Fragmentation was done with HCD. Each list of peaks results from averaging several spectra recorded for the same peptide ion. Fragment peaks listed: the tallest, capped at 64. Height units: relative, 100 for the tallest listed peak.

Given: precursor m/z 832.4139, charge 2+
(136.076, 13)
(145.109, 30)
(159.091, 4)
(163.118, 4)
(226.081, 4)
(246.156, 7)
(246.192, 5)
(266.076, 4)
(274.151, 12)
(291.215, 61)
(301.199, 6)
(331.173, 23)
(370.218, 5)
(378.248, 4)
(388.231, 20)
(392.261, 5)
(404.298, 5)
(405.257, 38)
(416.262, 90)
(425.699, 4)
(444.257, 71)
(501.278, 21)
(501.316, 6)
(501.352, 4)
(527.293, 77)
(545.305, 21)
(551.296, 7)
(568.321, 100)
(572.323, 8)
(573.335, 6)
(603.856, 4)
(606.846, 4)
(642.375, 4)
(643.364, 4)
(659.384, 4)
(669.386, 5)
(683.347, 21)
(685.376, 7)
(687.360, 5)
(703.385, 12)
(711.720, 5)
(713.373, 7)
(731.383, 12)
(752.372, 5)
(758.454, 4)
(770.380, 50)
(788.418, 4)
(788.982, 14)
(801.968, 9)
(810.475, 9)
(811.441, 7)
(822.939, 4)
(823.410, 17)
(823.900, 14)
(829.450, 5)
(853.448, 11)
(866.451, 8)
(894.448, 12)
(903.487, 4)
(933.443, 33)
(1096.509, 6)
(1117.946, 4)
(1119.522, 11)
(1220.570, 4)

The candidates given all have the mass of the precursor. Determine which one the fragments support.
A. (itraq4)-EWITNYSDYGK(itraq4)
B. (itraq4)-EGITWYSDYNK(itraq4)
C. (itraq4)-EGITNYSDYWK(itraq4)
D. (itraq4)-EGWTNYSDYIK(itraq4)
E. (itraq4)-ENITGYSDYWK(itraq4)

B ((itraq4)-EGITWYSDYNK(itraq4)).

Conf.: firm
Assignments:
136.076	imm. Y
145.109	cleaved tag
159.091	imm. W
246.156	a1
274.151	b1
291.215	y1
331.173	b2
388.231	y2-NH3
405.257	y2
416.262	a3
444.257	b3
527.293	b4-H2O
545.305	b4
551.296	y3-NH3
568.321	y3
683.347	y4
703.385	a5
713.373	b5-H2O
731.383	b5
752.372	y5-H2O
770.380	y5
823.410	precursor-H2O^2
823.900	precursor-NH3^2
866.451	a6
894.448	b6
933.443	y6
1096.509	b8
1119.522	y7
1220.570	y8